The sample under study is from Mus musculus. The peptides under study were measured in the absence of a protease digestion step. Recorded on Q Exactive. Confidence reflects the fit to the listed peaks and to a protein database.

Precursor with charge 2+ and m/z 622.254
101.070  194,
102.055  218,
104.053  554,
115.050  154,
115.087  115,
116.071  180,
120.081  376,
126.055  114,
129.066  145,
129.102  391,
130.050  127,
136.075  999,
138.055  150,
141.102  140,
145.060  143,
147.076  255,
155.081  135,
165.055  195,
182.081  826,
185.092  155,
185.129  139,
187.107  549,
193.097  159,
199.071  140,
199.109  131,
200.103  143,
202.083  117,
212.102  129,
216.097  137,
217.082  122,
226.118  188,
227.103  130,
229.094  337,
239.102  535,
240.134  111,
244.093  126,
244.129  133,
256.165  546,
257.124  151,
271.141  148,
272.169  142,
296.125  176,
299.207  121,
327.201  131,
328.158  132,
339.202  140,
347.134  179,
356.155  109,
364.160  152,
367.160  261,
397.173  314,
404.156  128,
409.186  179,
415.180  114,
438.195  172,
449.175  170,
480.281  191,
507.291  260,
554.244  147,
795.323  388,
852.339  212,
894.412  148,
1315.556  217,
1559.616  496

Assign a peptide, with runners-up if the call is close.
GGNYGPGGSGGSGGY (prob. 99%)

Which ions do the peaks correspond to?
- y1, 182.081
- y2, 239.102
- y3, 296.125
- y10, 795.323
- y11, 852.339
- b2, 115.050
- b3, 229.094
- b5, 449.175
- internal GGS, 202.083
- internal GPG, 212.102
- internal PGGSG, 356.155
- immonium Y, 136.075

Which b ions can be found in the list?
b2, b3 and b5.